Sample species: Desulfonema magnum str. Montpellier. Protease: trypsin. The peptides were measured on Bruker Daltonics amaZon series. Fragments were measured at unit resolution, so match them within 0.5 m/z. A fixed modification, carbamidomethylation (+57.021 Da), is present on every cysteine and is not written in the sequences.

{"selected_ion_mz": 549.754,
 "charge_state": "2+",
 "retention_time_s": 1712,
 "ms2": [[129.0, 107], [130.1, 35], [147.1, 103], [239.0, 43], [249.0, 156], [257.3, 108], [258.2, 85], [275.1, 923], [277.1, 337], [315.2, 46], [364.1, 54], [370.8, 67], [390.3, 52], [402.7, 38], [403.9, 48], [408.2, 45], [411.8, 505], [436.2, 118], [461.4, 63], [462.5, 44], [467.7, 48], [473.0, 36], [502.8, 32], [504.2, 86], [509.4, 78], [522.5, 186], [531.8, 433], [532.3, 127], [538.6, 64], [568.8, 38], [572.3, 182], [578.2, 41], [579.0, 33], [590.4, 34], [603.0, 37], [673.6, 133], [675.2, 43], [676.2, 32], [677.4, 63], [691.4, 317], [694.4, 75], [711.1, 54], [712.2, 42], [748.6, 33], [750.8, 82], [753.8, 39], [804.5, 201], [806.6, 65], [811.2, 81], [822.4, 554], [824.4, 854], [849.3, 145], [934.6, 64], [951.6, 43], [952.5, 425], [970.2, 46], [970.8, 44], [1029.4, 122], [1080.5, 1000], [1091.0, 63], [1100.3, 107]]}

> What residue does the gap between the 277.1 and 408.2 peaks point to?
With a residue mass of 131.0, methionine (M) matches the gap of 131.1.

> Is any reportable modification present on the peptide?
No reportable modification.

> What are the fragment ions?
y1-H2O (129.0), y1 (147.1), y2-H2O (257.3), y2 (275.1), b2 (277.1), b3 (408.2), y7^2 (411.8), y4 (461.4), y5-H2O (572.3), y5 (590.4), y6 (691.4), y7 (822.4), b7 (824.4), b8 (952.5)

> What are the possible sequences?
FEMTEADKK, very high

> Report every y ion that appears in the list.
y1, y2, y4, y5, y6 and y7.

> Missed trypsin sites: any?
1 in total, after K8.